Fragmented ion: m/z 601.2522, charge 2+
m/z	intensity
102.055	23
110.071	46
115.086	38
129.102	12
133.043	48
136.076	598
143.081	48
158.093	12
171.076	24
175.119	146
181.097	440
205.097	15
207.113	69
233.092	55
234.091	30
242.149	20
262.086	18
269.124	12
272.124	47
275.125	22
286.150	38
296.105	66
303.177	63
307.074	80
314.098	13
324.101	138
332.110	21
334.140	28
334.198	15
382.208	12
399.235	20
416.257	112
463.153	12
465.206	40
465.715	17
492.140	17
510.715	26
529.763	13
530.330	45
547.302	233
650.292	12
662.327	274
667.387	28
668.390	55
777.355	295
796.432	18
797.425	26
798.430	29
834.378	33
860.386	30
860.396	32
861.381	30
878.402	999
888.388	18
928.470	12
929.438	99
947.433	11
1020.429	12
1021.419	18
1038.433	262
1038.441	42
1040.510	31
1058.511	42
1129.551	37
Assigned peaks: 175.12: y1, 303.18: y2, 416.26: y3, 547.30: y4, 662.33: y5, 777.36: y6, 878.40: y7, 1038.43: y8, 324.10: b2, 158.09: y1-NH3, 286.15: y2-NH3, 399.24: y3-NH3, 860.40: y7-H2O, 861.38: y7-NH3, 1020.43: y8-H2O, 510.72: y8-H2O++, 296.11: a2, 234.09: C(cam)T-CO internal, 242.15: LQ internal, 262.09: C(cam)T internal, 314.10: TDD-H2O internal, 332.11: TDD internal, 492.14: C(cam)TDD internal, 133.04: imm. C(cam), 136.08: imm. Y
Sequence: YC(cam)TDDMLQR
Match probability: 0.99
Lower-ranked matches: none in contention
Modifications: carbamidomethylation on C2
Monoisotopic mass: 1200.4903 Da
Matched intensity: 68%
Cleavages seen: 8 of 8
Neutral mass: 1200.490 Da
Residues the ladder does not order: none

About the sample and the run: Sample conditions: material: cells. The protein sample was treated with trypsin for digestion. Instrument of acquisition: Orbitrap Fusion Lumos.